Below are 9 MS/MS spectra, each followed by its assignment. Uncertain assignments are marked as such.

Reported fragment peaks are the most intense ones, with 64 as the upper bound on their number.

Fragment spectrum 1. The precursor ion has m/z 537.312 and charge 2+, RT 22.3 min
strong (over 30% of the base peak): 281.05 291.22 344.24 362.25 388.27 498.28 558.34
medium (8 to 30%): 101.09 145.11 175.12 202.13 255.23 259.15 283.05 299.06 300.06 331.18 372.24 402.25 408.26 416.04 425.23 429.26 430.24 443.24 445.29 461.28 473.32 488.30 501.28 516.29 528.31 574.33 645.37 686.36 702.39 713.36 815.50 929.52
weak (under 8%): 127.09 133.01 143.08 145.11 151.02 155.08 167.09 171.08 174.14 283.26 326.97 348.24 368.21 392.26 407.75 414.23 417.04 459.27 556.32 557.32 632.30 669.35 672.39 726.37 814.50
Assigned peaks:
int GP-CO: 127.09
int P(ox)G-CO: 143.08
intact tag: 145.11
int GP: 155.08
int P(ox)G: 171.08
a1: 174.14
b1: 202.13
b2: 259.15
y1: 291.22
a3: 344.24
b3: 372.24
y2: 388.27
b4: 429.26
y3: 445.29
a5: 488.30
b5-H2O: 498.28
b5: 516.29
precursor-H2O++: 528.31
y4: 558.34
y5: 645.37
b7: 686.36
y6: 702.39
Best hit: (itraq4)-GGLGSP(ox)GPK(itraq4)
P(correct): 75%
Close rivals: none in contention

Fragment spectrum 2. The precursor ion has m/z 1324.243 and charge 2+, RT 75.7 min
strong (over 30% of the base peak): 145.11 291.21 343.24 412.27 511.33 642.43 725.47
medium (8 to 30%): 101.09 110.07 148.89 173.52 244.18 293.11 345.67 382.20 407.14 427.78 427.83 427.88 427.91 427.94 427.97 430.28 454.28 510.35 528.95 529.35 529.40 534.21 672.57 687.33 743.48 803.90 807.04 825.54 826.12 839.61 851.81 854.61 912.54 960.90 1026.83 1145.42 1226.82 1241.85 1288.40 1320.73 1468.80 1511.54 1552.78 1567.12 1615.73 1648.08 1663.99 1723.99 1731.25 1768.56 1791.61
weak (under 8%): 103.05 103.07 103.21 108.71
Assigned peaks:
imm H: 110.07
intact tag: 145.11
b1: 244.18
y1: 291.21
int EY: 293.11
b2: 343.24
b3-H2O: 412.27
b3: 430.28
y2: 454.28
b4-H2O: 511.33
b4: 529.35
b5: 642.43
b6-H2O: 725.47
b6: 743.48
y5: 912.54
y10-NH3: 1552.78
Best hit: (itraq4)-VVSVLTVVHQDWLN(deam)GK(itraq4)EYK(itraq4)
P(correct): 90%
Close rivals: none in contention
Molecular formula: C114[13C]9H195N28[15N]3O33; Calculated mass: 2646.4747 Da; Intensity explained: 52%

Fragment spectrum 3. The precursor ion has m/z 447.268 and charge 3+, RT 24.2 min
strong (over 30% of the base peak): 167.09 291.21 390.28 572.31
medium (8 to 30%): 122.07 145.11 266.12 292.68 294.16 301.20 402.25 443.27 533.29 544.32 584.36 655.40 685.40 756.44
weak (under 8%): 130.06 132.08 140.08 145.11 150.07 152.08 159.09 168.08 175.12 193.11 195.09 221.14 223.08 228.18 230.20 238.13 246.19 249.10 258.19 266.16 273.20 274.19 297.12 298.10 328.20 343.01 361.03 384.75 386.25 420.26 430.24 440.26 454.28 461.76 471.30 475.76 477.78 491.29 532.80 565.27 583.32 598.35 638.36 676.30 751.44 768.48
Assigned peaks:
intact tag: 145.11
a1: 230.20
int AH(cam)-CO: 238.13
b1: 258.19
int AH(cam): 266.12
int H(cam)V-CO: 266.16
y1-H2O: 273.20
y1-NH3: 274.19
y1: 291.21
y3++: 292.68
int H(cam)V: 294.16
y4++: 328.20
y5++: 384.75
b2: 386.25
y2: 390.28
y6-H2O++: 440.26
b3: 443.27
b7++: 475.76
y7++: 477.78
y8-H2O++: 532.80
y8-NH3++: 533.29
a4: 544.32
b4: 572.31
y3: 584.36
y4: 655.40
b5: 685.40
b6: 756.44
y5: 768.48
Best hit: (itraq4)-LQGEIAH(cam)VK(itraq4)
P(correct): 90%
Close rivals: none in contention
Molecular formula: C54[13C]6H102N16[15N]2O16; Calculated mass: 1338.7863 Da; Intensity explained: 62%

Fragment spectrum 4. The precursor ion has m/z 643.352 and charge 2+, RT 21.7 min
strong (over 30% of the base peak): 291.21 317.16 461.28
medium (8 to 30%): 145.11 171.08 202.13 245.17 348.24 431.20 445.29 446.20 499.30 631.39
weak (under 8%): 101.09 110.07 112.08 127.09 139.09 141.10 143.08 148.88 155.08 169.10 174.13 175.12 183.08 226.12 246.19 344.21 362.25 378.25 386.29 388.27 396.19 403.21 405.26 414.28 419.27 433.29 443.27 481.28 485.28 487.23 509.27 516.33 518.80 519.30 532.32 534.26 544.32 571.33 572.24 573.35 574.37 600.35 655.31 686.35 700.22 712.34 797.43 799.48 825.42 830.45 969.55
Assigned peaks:
int GP-CO: 127.09
int PA-CO: 141.10
int P(ox)G-CO: 143.08
intact tag: 145.11
int GP: 155.08
int PA: 169.10
int P(ox)G: 171.08
a1: 174.13
b1: 202.13
int GPA: 226.12
y1: 291.21
b2: 317.16
y2: 348.24
int P(ox)GPAG: 396.19
y3-H2O: 443.27
y3: 461.28
y9++: 485.28
b4: 487.23
int P(ox)GPAGL: 509.27
y4: 574.37
y5: 631.39
b6: 655.31
b7: 712.34
a8: 797.43
y7: 799.48
b8: 825.42
y9: 969.55
Best hit: (itraq4)-GDP(ox)GPAGLP(ox)GK(itraq4)
P(correct): 75%
Close rivals: none in contention

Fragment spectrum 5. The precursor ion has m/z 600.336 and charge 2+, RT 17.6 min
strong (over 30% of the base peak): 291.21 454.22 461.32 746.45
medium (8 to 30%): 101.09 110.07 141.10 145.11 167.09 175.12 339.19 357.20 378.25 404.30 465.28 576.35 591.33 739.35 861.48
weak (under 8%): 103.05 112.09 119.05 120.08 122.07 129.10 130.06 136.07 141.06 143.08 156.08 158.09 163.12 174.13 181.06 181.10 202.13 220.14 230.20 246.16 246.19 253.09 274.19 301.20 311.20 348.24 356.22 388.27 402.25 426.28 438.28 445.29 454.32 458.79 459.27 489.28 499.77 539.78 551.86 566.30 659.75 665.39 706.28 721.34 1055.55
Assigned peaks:
imm H: 110.07
intact tag: 145.11
a1: 174.13
b1: 202.13
int HN(deam): 253.09
y1-NH3: 274.19
y1: 291.21
a2: 311.20
b2: 339.19
y2: 404.30
b3: 454.22
y3: 461.32
y8++: 499.77
y4: 576.35
precursor-H2O++: 591.33
b6-H2O: 721.34
b6: 739.35
y6: 746.45
y7: 861.48
Best hit: (itraq4)-GHN(deam)GLDGLK(itraq4)
P(correct): 99%
Close rivals: none in contention
Molecular formula: C46[13C]6H86N14[15N]2O16; Calculated mass: 1198.6550 Da; Intensity explained: 63%

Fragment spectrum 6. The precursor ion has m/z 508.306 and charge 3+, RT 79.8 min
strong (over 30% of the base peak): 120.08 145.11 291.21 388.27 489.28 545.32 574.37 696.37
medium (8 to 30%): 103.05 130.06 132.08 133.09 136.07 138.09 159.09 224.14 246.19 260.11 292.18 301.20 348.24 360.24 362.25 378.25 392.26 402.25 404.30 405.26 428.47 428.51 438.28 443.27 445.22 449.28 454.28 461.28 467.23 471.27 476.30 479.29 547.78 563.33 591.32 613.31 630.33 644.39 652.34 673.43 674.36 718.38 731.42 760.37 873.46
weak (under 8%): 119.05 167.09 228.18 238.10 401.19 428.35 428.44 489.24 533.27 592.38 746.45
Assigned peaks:
imm F: 120.08
intact tag: 145.11
y1: 291.21
b1: 292.18
y2-H2O: 360.24
y2: 378.25
b2: 405.26
y3-H2O: 461.28
b3: 476.30
y3: 479.29
b4: 545.32
y4-H2O: 574.37
y4: 592.38
b5: 644.39
y5-H2O: 673.43
b6: 731.42
Best hit: (itraq4)-FLAS(-h2o)VSTVLTSK(itraq4)
P(correct): 25%
Close rivals: (itraq4)-FLASVSTVLT(-h2o)SK(itraq4) (20%); (itraq4)-FLASVS(-h2o)TVLTSK(itraq4) (20%); (itraq4)-FLASVST(-h2o)VLTSK(itraq4) (5%)

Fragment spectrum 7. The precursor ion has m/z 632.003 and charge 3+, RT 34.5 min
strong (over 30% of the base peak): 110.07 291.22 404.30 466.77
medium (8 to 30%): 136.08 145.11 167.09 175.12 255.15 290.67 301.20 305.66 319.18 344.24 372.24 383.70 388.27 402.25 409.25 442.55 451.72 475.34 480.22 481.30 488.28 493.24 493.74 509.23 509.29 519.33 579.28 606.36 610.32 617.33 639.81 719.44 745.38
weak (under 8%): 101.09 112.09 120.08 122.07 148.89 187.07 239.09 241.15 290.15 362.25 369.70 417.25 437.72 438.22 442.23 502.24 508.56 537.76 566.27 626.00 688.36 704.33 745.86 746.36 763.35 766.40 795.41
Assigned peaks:
imm H: 110.07
imm R-NH3: 112.09
imm Y: 136.08
y1: 291.22
b3++: 305.66
y2: 404.30
b5++: 451.72
y8-NH3++: 488.28
b6-H2O++: 493.24
b6-H2O++ iso1: 493.74
b6++: 502.24
y3: 519.33
b7++: 537.76
b8-H2O++: 579.28
y4: 606.36
b3: 610.32
precursor-H2O+++: 626.00
y5: 719.44
b11++: 745.86
b11++ iso1: 746.36
Best hit: (itraq4)-H(cam)RDYETATLSDIK(itraq4)
P(correct): 65%
Close rivals: (itraq4)-HRD(cam)YETATLSDIK(itraq4) (5%)

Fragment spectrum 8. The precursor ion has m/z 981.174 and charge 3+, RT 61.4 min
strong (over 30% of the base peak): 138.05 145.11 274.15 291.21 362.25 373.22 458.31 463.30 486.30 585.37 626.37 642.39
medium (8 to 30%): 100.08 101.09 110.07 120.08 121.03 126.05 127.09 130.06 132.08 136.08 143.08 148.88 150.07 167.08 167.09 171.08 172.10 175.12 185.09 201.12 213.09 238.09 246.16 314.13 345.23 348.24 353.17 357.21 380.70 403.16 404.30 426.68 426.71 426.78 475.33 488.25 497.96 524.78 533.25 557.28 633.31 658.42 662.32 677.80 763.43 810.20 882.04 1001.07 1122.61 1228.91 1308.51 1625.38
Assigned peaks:
imm H: 110.07
imm Y: 136.08
intact tag: 145.11
int SP-H2O: 167.08
int SP: 185.09
int SL: 201.12
int PD: 213.09
a1: 246.16
b1: 274.15
y1: 291.21
int PDT: 314.13
a2: 345.23
y2: 362.25
b2: 373.22
a3: 458.31
y3: 463.30
b3: 486.30
y8++: 524.78
b4: 585.37
y4: 626.37
b5: 642.39
y5: 763.43
Best hit: (itraq4)-EVIVGPDTTSYSLADLSPSTHYTAK(itraq4) picked at isotope +1
P(correct): 90%
Close rivals: none in contention
Molecular formula: C125[13C]6H206N30[15N]2O44; Calculated mass: 2939.5008 Da; Intensity explained: 58%

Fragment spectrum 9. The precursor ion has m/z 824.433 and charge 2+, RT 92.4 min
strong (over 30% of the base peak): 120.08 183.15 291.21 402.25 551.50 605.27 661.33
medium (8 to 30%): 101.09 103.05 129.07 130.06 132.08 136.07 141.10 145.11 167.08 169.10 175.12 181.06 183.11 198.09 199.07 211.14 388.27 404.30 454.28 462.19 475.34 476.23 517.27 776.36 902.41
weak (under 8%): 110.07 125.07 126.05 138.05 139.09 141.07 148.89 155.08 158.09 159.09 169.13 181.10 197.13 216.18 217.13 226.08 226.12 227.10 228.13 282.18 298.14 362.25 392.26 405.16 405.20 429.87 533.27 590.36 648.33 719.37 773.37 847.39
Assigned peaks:
imm F: 120.08
intact tag: 145.11
y1-NH3: 158.09
y1: 175.12
a1: 216.18
int GAV: 228.13
y4: 402.25
int C(cam)PF: 405.16
y5: 517.27
b4: 648.33
b5: 719.37
Best hit: (itraq4)-VC(cam)PFAGILEN(deam)GAVR
P(correct): 55%
Close rivals: none in contention

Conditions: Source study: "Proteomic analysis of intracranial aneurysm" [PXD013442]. The specimen is from Homo sapiens. Sample details: material: brain vessel tissue; groups in itraq mix: control and three intracranial aneurysm subgroups (pooled). Peptides were generated by digestion with trypsin. How were the spectra acquired? On LTQ Orbitrap, using HCD.